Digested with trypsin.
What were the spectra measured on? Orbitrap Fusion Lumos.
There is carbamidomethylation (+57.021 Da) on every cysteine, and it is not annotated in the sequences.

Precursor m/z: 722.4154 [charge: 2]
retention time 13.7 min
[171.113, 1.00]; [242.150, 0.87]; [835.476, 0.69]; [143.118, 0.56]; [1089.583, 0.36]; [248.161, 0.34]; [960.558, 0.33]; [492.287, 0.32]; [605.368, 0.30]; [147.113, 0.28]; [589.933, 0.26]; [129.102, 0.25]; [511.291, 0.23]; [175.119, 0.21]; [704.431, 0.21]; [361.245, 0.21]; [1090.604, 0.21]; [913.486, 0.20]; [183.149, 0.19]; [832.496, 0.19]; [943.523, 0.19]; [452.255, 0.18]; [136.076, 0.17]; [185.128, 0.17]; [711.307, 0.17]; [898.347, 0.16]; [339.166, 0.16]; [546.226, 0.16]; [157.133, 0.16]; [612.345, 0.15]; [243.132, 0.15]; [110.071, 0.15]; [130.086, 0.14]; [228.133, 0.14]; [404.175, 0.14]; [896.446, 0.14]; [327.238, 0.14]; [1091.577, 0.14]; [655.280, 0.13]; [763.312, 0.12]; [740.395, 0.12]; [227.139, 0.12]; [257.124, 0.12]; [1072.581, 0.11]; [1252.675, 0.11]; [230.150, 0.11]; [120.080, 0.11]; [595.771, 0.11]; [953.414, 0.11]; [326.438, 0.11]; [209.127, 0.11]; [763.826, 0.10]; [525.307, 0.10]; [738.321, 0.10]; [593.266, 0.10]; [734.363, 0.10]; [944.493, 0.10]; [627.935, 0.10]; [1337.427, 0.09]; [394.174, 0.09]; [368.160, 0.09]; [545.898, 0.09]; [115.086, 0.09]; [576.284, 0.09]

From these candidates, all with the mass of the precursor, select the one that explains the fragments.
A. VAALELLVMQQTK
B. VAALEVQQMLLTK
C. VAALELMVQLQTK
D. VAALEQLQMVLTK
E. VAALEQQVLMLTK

It is E, VAALEQQVLMLTK. Match counts for b and y ions: 6 for A, 8 for B, 6 for C, 9 for D and 13 for E.

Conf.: high
Ions assigned: 129.10 = y1-H2O; 130.09 = y1-NH3; 143.12 = a2; 147.11 = y1; 157.13 = int(AL-CO); 171.11 = b2; 185.13 = int(AL); 228.13 = int(QV); 230.15 = y2-H2O; 242.15 = b3; 243.13 = int(LE); 248.16 = y2; 257.12 = int(QQ); 361.25 = y3; 492.29 = y4; 605.37 = y5; 612.35 = b6; 704.43 = y6; 740.40 = b7; 832.50 = y7; 943.52 = y8-NH3; 960.56 = y8; 1072.58 = y9-NH3; 1089.58 = y9